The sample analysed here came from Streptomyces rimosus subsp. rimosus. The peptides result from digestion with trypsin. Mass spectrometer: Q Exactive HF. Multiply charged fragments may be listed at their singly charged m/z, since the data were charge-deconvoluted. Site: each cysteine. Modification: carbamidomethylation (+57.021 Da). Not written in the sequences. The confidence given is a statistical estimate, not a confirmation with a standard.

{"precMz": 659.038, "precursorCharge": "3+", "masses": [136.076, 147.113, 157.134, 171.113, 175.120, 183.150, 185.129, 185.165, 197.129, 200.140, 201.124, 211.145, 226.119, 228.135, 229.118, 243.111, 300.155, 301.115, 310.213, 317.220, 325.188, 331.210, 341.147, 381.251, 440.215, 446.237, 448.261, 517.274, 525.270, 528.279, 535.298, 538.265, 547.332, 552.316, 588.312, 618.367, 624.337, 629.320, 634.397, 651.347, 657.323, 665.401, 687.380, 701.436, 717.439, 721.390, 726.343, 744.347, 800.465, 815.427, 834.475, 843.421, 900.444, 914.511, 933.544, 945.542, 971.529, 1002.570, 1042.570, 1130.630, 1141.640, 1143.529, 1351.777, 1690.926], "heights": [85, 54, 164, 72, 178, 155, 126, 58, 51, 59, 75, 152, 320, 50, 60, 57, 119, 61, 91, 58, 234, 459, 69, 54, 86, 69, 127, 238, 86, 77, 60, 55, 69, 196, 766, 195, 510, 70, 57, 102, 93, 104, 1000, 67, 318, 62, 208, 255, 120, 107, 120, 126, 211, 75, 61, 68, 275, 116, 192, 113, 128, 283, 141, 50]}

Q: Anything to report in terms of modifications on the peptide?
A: No.

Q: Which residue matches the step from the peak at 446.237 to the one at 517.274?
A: The difference is 71.037, which corresponds to alanine (A), residue mass 71.037.

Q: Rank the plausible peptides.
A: ALDPQVPIVAGNIVAADGVR
Probability: 99%

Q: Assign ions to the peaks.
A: {"y1": 175.120, "y3": 331.210, "y4": 446.237, "y5": 517.274, "y6": 588.312, "y7": 687.380, "y8": 800.465, "y9": 914.511, "y10": 971.529, "y11": 1042.570, "y12": 1141.640, "y14": 1351.777, "b2": 185.129, "b3": 300.155, "b5": 525.270, "b6": 624.337, "b7": 721.390, "b8": 834.475, "b9": 933.544, "a2": 157.134, "internal VA": 171.113, "internal PI-CO": 183.150, "internal VP": 197.129, "internal QV-CO": 200.140, "internal LD-CO": 201.124, "internal PI": 211.145, "internal PQ": 226.119, "internal QV": 228.135, "internal LD": 229.118, "internal AGN": 243.111, "internal VPI": 310.213, "internal PQV": 325.188, "internal DPQ": 341.147, "internal PIVA": 381.251, "internal DPQV": 440.215, "internal PIVAGN": 552.316, "internal PQVPIV": 634.397}